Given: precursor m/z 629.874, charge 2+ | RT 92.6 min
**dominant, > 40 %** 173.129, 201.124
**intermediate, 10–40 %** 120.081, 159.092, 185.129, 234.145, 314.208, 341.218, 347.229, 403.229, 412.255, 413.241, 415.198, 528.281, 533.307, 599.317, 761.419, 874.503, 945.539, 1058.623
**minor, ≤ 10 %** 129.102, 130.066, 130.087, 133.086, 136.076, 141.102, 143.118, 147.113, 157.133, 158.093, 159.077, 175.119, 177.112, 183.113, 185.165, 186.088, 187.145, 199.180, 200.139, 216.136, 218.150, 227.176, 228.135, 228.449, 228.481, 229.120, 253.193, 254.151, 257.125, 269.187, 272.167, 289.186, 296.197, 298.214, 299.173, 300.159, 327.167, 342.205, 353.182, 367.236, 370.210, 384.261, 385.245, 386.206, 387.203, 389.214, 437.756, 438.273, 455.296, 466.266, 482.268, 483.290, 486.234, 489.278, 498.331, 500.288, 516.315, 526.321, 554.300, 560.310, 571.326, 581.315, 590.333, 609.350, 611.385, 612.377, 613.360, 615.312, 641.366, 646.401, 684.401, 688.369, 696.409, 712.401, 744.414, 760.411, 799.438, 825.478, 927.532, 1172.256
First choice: SLLAIDLWLSK
Probability correct: 0.99
Modifications: none | Matched intensity: 65% | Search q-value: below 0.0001 | Protein: Polyisoprenoid diphosphate/phosphate phosphohydrolase PLPP6 (PLPP6, Q8IY26) | Order taken from the database: S1-L2
Identified fragments: a2 = 173.129; b2 = 201.124; y8 = 945.539; y7 = 874.503; b3 = 314.208; y6 = 761.419; y9 = 1058.623; y4 = 533.307; y3 = 347.229; internal LAID = 413.241; y2 = 234.145; imm W = 159.092; internal LA = 185.129; internal DLW = 415.198; internal IDLW = 528.281; y1-H2O = 129.102; b4 = 385.245; internal LA-CO = 157.133; internal LL-CO = 199.180; y1 = 147.113; internal LL = 227.176; internal IDL = 342.205; internal LWLS = 500.288; b4-H2O = 367.236; y1-NH3 = 130.087; b3-H2O = 296.197; b6 = 613.360; internal ID = 229.120; b2-H2O = 183.113; internal LLA = 298.214; y8-H2O = 927.532; y2-H2O = 216.136; internal WLS = 387.203; b5 = 498.331; y7 2+ = 437.756

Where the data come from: Sample origin: Homo sapiens. Conditions of this sample: strain: HEK-293T; material: nuclear extract; extract: mNeonGreen-Trap immunoprecipitation. Digestion enzyme: trypsin. These are HCD spectra acquired on Orbitrap Exploris 480.